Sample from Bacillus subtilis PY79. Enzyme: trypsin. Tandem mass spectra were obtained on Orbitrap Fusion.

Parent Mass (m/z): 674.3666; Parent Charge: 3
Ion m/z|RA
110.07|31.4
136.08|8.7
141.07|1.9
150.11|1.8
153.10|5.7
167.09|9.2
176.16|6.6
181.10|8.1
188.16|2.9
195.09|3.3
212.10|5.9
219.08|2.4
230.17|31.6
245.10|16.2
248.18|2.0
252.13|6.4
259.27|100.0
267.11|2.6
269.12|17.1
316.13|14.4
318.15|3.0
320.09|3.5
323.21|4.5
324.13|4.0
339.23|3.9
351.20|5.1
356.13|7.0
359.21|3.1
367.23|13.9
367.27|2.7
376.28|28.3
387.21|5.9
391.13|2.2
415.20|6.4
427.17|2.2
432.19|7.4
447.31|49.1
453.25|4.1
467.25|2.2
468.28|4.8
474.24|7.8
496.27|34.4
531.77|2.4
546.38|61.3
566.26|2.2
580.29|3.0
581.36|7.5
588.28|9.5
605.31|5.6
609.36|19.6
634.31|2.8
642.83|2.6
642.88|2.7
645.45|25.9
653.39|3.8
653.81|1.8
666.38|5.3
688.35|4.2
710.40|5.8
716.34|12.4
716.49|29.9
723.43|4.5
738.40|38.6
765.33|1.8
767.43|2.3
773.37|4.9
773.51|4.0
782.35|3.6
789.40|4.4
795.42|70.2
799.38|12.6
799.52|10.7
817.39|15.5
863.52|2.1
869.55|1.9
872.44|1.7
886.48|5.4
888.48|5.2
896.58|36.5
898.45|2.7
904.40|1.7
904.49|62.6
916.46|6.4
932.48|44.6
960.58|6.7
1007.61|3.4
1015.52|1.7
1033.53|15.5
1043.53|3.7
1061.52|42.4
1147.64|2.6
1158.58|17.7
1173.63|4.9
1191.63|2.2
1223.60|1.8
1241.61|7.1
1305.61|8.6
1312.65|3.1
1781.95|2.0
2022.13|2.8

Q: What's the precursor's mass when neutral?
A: It is 2020.078 Da, since (m/z − 1.00728) × 3 gives that value.

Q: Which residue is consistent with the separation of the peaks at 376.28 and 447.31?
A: The match is alanine (A): gap 71.03, residue mass 71.04.

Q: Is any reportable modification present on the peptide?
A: Yes: a TMT 6/10/11-plex tag on the N-terminus, oxidation on M9 and a TMT 6/10/11-plex tag on K14.

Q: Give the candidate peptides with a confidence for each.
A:
#1 (tmt)-HEIEGHEPM(ox)AVVAK(tmt) (99%)

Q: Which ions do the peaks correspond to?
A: b5 = 795.42, a6 = 904.49, y3 = 546.38, y2 = 447.31, b6 = 932.48, b7 = 1061.52, b4 = 738.40, y7-CH4SO = 896.58, b2 = 496.27, tag ion = 230.17, imm(H) = 110.07, y5 = 716.49, y1 = 376.28, y4 = 645.45, b3 = 609.36, b8 = 1158.58, internal PM(ox) = 245.10, a7 = 1033.53, internal PM(ox)A = 316.13, b1 = 367.23, y6-CH4SO = 799.52, internal GH-CO = 167.09, b9 = 1305.61, a3 = 581.36, b9-CH4SO = 1241.61, y7 = 960.58, internal PM(ox)AV = 415.20, a4 = 710.40, a2 = 468.28, internal EGH = 324.13, a1 = 339.23, internal GH = 195.09, b10-CH4SO = 1312.65, internal M(ox)AV = 318.15, internal HE = 267.11, internal M(ox)A = 219.08, a5 = 767.43, y6 = 863.52